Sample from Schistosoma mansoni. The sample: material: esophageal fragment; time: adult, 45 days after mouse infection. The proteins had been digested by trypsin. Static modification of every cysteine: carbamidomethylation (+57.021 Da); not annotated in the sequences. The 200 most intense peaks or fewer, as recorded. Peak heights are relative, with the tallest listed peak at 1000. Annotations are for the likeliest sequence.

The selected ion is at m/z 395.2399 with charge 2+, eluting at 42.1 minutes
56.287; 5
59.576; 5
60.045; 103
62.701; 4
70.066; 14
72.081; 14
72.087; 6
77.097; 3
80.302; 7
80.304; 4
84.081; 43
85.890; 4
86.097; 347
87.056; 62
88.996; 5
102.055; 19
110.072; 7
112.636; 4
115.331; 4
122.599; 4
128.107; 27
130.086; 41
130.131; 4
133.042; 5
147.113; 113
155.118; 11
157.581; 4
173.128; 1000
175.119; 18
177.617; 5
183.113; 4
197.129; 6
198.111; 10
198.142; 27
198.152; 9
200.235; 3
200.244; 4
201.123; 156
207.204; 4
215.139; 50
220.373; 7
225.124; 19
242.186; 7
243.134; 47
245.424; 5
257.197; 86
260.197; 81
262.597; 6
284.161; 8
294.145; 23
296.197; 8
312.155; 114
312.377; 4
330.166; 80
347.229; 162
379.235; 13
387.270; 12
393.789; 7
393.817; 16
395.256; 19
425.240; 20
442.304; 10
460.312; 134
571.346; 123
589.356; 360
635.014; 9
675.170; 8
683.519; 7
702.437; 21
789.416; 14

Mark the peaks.
- y1, 147.113
- y2, 260.197
- y3, 347.229
- y4, 460.312
- y5, 589.356
- y6, 702.437
- b2, 201.123
- b3, 330.166
- y1-NH3, 130.086
- y2-H2O, 242.186
- y4-H2O, 442.304
- y5-H2O, 571.346
- b2-H2O, 183.113
- b3-H2O, 312.155
- b4-H2O, 425.240
- a1, 60.045
- a2, 173.128
- int. LE-CO, 215.139
- int. LE-H2O, 225.124
- int. LE, 243.134
- K-NH3 immonium, 84.081
- L/I immonium, 86.097
- E immonium, 102.055

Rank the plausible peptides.
  SLELSLK | 0.99

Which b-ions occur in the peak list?
b2 and b3.

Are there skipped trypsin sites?
Missed sites: 0.